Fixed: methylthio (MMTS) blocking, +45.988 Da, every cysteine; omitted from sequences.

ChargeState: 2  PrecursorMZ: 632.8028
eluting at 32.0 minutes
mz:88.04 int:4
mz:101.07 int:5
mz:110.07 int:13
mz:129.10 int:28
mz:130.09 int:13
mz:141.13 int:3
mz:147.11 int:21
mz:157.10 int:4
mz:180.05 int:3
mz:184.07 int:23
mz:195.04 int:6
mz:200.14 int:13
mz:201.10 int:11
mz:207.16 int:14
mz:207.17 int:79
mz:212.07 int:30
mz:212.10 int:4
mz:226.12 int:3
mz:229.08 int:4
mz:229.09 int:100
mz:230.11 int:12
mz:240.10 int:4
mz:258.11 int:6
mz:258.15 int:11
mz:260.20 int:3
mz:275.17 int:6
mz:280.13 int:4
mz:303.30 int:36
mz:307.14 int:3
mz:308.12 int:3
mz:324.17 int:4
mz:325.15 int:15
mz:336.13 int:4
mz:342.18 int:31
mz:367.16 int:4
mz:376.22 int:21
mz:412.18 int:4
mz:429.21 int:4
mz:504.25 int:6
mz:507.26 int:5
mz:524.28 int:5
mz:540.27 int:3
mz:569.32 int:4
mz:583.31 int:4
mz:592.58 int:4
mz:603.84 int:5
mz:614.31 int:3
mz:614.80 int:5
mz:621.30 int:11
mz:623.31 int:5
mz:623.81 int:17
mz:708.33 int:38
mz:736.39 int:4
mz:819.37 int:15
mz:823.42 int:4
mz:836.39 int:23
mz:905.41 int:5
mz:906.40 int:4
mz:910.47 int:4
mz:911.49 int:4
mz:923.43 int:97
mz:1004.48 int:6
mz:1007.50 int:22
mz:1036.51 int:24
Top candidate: NNLSQSNMTQK [near certain]
Share of listed intensity explained: 61%; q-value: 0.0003; From protein: CCR4-NOT transcription complex subunit 1 (Cnot1, Q6ZQ08); Protein positions: 1103-1113; Species: Mus musculus; Peptide ends: one end was not made by the enzyme; Order taken from the database: none
Ions assigned:
Q immonium	101.07
y1-H2O	129.10
y1-NH3	130.09
y1	147.11
a2	201.10
b2-NH3	212.07
int TQ-H2O	212.10
b2	229.09
int TQ	230.11
y2-NH3	258.15
y2	275.17
b3-H2O	324.17
b3-NH3	325.15
b3	342.18
y3	376.22
b4-NH3	412.18
b4	429.21
y4	507.26
y5	621.30
y6	708.33
y7-NH3	819.37
y7	836.39
y8-H2O	905.41
y8-NH3	906.40
y8	923.43
y9	1036.51

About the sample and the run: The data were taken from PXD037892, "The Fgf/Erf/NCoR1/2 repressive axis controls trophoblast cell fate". Source species: Mus musculus. Anti-FLAG M2 co-immunoprecipitation from nuclear extracts of Tbl1x-3xFlag trophoblast stem cells; on-bead trypsin/LysC digestion; nano RSLC coupled to Orbitrap Fusion Lumos or Q Exactive HF. Sample conditions: strain: TSGFP trophoblast stem cell line; material: trophoblast stem cells; genotype: Tbl1x-3xFlag overexpression; treatment: PD0325901; dose: 3 µM; extract: anti-FLAG co-immunoprecipitation of nuclear extract, on-bead digest; method: Q Exactive HF. Digestion: trypsin. Method used for fragmentation: HCD.